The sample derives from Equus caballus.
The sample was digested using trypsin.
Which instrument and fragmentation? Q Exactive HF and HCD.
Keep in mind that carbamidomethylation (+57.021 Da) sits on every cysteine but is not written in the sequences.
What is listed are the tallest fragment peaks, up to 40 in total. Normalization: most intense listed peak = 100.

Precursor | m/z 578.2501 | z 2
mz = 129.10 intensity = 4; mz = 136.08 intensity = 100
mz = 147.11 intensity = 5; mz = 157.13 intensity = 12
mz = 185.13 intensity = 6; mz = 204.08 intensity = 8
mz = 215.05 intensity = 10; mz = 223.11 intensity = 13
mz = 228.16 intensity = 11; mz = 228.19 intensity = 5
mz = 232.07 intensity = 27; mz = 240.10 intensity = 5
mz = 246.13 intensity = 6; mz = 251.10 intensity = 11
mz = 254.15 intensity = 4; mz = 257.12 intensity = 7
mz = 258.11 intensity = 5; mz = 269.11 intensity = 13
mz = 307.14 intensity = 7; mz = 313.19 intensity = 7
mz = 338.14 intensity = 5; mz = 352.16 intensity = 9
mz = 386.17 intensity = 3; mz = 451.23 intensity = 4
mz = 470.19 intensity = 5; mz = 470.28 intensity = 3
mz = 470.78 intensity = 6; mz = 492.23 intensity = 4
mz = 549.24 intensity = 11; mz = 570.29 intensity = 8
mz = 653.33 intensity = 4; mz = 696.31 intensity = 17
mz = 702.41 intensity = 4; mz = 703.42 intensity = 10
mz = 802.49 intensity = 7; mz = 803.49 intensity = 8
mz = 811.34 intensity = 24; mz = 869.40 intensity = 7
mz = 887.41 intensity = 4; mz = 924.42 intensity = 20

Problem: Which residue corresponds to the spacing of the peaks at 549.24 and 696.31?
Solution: Taking the difference yields 147.07, in agreement with phenylalanine (F), residue mass 147.07.

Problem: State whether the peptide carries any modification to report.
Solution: No, there is none to report.

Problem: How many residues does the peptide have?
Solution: Residues: 10.

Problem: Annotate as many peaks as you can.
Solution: 147.11 y1 +K; 307.14 y2 +C; 492.23 y4 +GQ; 549.24 y5 +G; 696.31 y6 +F; 811.34 y7 +D; 924.42 y8 +I; 232.07 b2 +AC; 129.10 y1-18; 204.08 a2

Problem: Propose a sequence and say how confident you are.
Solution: ACIDFGGQCK 0.99

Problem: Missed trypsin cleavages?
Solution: There are none.

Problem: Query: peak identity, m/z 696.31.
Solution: At m/z 696.31 the ion is y6, which denotes the last 6 residues (FGGQCK), charge 1+.